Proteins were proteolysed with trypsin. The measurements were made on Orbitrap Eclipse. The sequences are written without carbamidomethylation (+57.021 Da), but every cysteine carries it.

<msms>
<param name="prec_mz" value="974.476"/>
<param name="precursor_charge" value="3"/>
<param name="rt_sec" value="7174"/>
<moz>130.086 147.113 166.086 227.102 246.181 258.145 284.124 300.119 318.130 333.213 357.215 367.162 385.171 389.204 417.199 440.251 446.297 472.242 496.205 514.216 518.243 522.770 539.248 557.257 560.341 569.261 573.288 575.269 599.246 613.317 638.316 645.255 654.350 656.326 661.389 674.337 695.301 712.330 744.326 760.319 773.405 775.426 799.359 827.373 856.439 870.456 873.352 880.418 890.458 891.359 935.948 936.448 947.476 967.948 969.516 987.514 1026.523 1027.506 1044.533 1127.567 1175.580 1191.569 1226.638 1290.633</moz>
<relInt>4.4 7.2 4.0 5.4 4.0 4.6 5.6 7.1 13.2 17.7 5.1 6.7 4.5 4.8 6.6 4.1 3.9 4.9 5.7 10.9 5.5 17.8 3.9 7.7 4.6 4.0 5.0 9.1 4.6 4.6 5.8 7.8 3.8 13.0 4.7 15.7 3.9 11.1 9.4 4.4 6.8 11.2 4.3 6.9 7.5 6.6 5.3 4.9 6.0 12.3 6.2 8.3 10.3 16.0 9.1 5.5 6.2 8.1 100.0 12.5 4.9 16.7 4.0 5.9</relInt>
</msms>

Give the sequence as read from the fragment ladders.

The precursor appears at m/z 974.476 with charge 3+; its neutral mass is 2920.406 Da.

y series, C-terminal residue first, counted from water plus a proton (19.018):
y1 147.113: +128.095 = K
y2 246.181: +99.068 = V
y3 333.213: +87.032 = S
y4 446.297: +113.084 = L/I
y5 560.341: +114.044 = N
y6 661.389: +101.048 = T
y7 775.426: +114.037 = N
y8 890.458: +115.032 = D
y9 947.476: +57.018 = G
y10 1044.533: +97.057 = P
y11 1191.569: +147.036 = M(+15.99)
y12 1290.633: +99.064 = V
Subtract the last y ion from the whole peptide (MH+): 1630.78 = a gap, left open

b ladder as read from the N-terminus, with a proton (1.007) as the base:
b ion 318.130: +317.123 = a gap, perhaps M + W
b ion 417.199: +99.069 = V
b ion 518.243: +101.044 = T
b ion 575.269: +57.026 = G
b ion 674.337: +99.068 = V
b ion 773.405: +99.068 = V

From b 773.405, y 1290.633 and the neutral mass: 858.38 = a gap, left open

Partial sequence: <gap 317.123>VTGVV<gap 858.38>VM(+15.99)PGDNTNLSVK. Read L as L or I.

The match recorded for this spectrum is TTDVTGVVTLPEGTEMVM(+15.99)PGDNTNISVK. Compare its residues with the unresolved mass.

317.123: TTD, 317.122 by calculation
858.38: TLPEGTEM, 858.379 by calculation
The whole peptide comes to 2920.405 Da, against 2920.406 measured.

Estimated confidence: 95%
Labelled peaks:
| m/z | ion |
|---|---|
| 130.086 | y1-17 |
| 147.113 | y1 |
| 227.102 | internal-PE |
| 246.181 | y2 |
| 258.145 | internal-VTG |
| 284.124 | internal-PEG |
| 300.119 | b3-18 |
| 318.130 | b3 |
| 333.213 | y3 |
| 357.215 | internal-VTGV |
| 385.171 | internal-PEGT |
| 389.204 | a4 |
| 417.199 | b4 |
| 446.297 | y4 |
| 514.216 | internal-PEGTE |
| 518.243 | b5 |
| 522.770 | y10^2 |
| 557.257 | b6-18 |
| 560.341 | y5 |
| 575.269 | b6 |
| 599.246 | internal-PGDNTN |
| 645.255 | internal-PEGTEM |
| 656.326 | b7-18 |
| 661.389 | y6 |
| 674.337 | b7 |
| 773.405 | b8 |
| 775.426 | y7 |
| 856.439 | b9-18 |
| 890.458 | y8 |
| 935.948 | y18-64^2 |
| 936.448 | y18-64^2 isotope |
| 947.476 | y9 |
| 967.948 | y18^2 |
| 1026.523 | y10-18 |
| 1027.506 | y10-17 |
| 1044.533 | y10 |
| 1127.567 | y11-64 |
| 1191.569 | y11 |
| 1226.638 | y12-64 |
| 1290.633 | y12 |